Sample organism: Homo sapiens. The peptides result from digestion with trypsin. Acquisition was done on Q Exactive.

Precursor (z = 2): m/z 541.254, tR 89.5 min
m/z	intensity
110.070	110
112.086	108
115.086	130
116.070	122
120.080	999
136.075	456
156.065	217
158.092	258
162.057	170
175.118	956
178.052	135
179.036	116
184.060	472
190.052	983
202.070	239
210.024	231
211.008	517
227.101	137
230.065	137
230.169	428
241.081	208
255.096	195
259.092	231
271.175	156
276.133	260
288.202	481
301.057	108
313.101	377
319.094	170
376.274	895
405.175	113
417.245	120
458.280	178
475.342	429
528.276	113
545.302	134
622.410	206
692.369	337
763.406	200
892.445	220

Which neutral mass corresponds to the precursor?
Neutral mass = 2 × (m/z − 1.00728) = 1080.493 Da.

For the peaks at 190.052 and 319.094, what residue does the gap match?
The gap equals 129.042 and corresponds to glutamate (E), which has a residue mass of 129.043.

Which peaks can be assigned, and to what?
- y1 +R, 175.118
- y2 +L, 288.202
- y3 +E, 417.245
- y4 +Q, 545.302
- y5 +F, 692.369
- y6 +A, 763.406
- y7 +E, 892.445
- b1 +(ac)-M(ox), 190.052
- b2 +E, 319.094
- y1-NH3, 158.092
- y2-NH3, 271.175
- y4-NH3, 528.276
- b2-CH4SO, 255.096
- a1, 162.057
- int(FQ), 276.133
- int(FQE), 405.175
- Imm-R-NH3, 112.086
- Imm-F, 120.080

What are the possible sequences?
(ac)-M(ox)EAFQELR - 99%

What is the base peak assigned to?
m/z: 120.080 | Ion: Imm-F | Description: the immonium ion of phenylalanine